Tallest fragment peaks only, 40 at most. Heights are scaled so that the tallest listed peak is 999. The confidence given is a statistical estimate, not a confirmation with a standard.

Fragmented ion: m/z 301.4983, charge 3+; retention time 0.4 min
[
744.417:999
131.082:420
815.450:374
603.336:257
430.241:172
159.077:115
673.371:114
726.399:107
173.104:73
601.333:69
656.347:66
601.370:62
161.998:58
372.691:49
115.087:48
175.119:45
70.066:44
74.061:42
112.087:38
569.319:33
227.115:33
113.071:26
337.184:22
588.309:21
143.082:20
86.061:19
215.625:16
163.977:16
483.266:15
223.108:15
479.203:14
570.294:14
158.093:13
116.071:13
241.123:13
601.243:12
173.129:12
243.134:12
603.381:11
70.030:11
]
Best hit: SAASRPASR
Probability: 0.99
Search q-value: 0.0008 | Protein: Coiled-coil-helix-coiled-coil-helix domain-containing protein 10, mitochondrial (CHCHD10, Q8WYQ3) | Residues: 7-15 | Residues whose order the peaks leave open: S4-R5, A7-S8
Explained peaks: 175.12 y1, 430.24 y4, 215.63 y4^2, 673.37 y6, 744.42 y7, 815.45 y8, 159.08 b2, 570.29 b6, 158.09 y1-NH3, 569.32 y5-NH3, 656.35 y6-NH3, 726.40 y7-H2O, 131.08 a2, 115.09 AA-CO internal, 143.08 AA internal, 70.07 P immonium, 112.09 R-NH3 immonium

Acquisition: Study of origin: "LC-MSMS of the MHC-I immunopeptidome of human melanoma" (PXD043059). The sample was obtained from Homo sapiens. Recorded for this sample: extract: MHC class I immunoprecipitated peptides. Data were acquired on peptides that had not been treated with a protease. Instrument used: orbitrap.